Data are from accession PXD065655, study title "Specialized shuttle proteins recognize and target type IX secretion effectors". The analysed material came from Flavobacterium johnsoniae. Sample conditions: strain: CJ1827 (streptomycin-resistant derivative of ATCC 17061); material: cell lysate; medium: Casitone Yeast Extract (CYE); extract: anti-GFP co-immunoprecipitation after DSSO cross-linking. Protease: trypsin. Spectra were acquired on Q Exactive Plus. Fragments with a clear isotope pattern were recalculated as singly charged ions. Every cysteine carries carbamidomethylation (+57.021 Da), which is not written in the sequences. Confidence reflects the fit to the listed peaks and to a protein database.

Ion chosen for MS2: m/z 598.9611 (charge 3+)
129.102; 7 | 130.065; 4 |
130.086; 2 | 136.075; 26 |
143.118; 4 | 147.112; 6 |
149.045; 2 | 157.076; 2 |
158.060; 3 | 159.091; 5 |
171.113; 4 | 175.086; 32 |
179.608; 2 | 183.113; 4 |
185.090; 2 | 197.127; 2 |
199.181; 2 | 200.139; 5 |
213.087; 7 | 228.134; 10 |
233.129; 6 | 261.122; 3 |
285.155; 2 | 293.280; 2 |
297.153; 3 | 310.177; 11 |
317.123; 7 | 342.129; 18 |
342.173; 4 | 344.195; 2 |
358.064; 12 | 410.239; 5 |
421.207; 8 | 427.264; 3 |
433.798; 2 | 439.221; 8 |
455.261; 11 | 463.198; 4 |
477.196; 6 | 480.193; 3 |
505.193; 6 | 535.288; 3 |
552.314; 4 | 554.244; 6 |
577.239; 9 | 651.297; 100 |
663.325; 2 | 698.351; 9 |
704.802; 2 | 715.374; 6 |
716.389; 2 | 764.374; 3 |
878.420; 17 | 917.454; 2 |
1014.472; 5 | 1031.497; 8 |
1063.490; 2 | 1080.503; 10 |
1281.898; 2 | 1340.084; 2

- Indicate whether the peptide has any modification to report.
  Yes, the following: oxidation on W8.

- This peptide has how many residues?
  Peptide length = 15 residues.

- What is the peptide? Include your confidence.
  LGGLNPYW[Oxidation]NIPDEYK
Confidence: highly likely

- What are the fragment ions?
  y1-H2O at 129.102, y1-NH3 at 130.086, immonium Y at 136.075, a2 at 143.118, y1 at 147.112, immonium W at 159.091, b2 at 171.113, internal-PD-CO at 185.090, a3 at 200.139, internal-PD at 213.087, b3 at 228.134, internal-PY-CO at 233.129, internal-PY at 261.122, internal-GLN at 285.155, y2 at 310.177, internal-W[Oxidation]N at 317.123, internal-PDE at 342.129, y3-H2O at 421.207, a5 at 427.264, y3 at 439.221, b5 at 455.261, internal-PYW[Oxidation] at 463.198, internal-PDEY at 505.193, b6-NH3 at 535.288, b6 at 552.314, y4 at 554.244, internal-NPYW[Oxidation] at 577.239, y5 at 651.297, b7-NH3 at 698.351, b7 at 715.374, y6 at 764.374, y7 at 878.420, b8 at 917.454, b9-NH3 at 1014.472, b9 at 1031.497, y8-NH3 at 1063.490, y8 at 1080.503